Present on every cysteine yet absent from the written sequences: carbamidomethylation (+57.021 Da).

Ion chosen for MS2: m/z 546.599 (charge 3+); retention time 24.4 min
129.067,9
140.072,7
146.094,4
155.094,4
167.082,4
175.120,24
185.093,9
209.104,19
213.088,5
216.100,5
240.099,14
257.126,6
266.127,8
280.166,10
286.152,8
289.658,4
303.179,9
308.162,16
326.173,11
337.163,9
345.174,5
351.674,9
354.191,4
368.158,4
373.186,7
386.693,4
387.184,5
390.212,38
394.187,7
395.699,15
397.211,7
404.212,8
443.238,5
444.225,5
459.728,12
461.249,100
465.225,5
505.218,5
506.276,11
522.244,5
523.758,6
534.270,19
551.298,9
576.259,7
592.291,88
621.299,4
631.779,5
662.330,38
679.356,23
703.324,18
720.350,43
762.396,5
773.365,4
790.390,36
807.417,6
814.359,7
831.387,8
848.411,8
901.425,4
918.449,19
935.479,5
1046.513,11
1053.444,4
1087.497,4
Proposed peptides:
* (pyro)-QTLAHQQQQMASQR (prob. 0.99)
Calculated mass: 1636.7740 Da; Intensity explained: 82%; Backbone bonds with an ion: 12 of 13; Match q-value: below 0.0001; Protein match: Poly(U)-binding-splicing factor half pint (LOC113503597, A0A7E5WL31); Protein's organism: Trichoplusia ni; Order not shown by the fragments: Q1-T2
Fragment assignments: y1 at 175.120, y2 at 303.179, y3 at 390.212, y4 at 461.249, y5 at 592.291, y6 at 720.350, y7 at 848.411, y10++ at 621.299, b2 at 213.088, b3 at 326.173, b4 at 397.211, b5 at 534.270, b6 at 662.330, b7 at 790.390, b7++ at 395.699, b8 at 918.449, b8++ at 459.728, b9 at 1046.513, b9++ at 523.758, y2-NH3 at 286.152, y3-NH3 at 373.186, y4-H2O at 443.238, y4-NH3 at 444.225, y6-NH3 at 703.324, y6-H2O++ at 351.674, y7-NH3 at 831.387, y9-NH3 at 1087.497, b3-H2O at 308.162, b7-NH3 at 773.365, b7-H2O++ at 386.693, b7-NH3++ at 387.184, b8-NH3 at 901.425, a2 at 185.093, a5 at 506.276, a7 at 762.396, internal AH at 209.104, internal SQ at 216.100, internal QQ at 257.126, internal HQ at 266.127, internal AHQ at 337.163, internal HQQ at 394.187, internal AHQQ at 465.225, internal HQQQ at 522.244

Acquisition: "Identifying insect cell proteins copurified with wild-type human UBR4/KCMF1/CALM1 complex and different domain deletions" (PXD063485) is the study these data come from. Source organism: Trichoplusia ni. Sample conditions: strain: High Five cells; material: purified recombinant human UBR4/KCMF1/CALM1 complex with copurified insect proteins; extract: HisTrap affinity and size-exclusion purification. Protease used: trypsin. Spectra were recorded on Orbitrap Exploris 480 using HCD fragmentation.